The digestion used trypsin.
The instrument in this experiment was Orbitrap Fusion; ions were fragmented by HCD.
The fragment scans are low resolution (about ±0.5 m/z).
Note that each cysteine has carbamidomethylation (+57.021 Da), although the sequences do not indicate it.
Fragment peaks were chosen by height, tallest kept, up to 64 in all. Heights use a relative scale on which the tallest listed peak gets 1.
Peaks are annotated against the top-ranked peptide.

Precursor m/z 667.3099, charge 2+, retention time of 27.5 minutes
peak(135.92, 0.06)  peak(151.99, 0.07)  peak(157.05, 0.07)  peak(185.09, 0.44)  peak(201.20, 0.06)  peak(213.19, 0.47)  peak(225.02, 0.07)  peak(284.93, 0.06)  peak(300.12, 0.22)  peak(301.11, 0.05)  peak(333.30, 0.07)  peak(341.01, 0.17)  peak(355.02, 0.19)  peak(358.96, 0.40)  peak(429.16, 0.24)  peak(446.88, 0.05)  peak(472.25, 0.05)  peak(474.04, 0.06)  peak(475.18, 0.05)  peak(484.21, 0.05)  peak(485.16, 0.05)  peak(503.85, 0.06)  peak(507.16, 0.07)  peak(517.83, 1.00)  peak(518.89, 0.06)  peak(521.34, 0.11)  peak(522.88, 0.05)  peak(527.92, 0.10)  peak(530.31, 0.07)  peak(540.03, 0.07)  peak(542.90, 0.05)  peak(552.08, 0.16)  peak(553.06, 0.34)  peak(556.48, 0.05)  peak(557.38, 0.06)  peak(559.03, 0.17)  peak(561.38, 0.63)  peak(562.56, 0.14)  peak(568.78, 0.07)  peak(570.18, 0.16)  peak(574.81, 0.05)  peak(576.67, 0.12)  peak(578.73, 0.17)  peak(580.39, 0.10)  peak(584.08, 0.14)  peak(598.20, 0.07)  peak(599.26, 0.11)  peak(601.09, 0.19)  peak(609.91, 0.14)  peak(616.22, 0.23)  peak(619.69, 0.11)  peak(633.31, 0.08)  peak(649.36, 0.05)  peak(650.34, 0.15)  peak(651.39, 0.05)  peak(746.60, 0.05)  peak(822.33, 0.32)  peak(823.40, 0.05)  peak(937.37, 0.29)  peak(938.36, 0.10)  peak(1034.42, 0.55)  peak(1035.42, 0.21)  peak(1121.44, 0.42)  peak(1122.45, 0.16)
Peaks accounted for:
185.09 a2
213.19 b2
300.12 b3
333.30 y3
484.21 a5
517.83 y10++
561.38 y11++
633.31 y6-NH3
650.34 y6
651.39 y6 M+1
822.33 y8
823.40 y8 M+1
937.37 y9
938.36 y9 M+1
1034.42 y10
1035.42 y10 M+1
1121.44 y11
1122.45 y11 M+1
Putative IDs:
#1 VLSPDGN(+0.98)STEGEK, probability 0.90
Monoisotopic mass: 1332.6045 Da
Matched intensity: 51%
Backbone bonds with an ion: 6 of 12
Order not shown by the fragments: V1-L2, G6-N7, S8-E10, G11-K13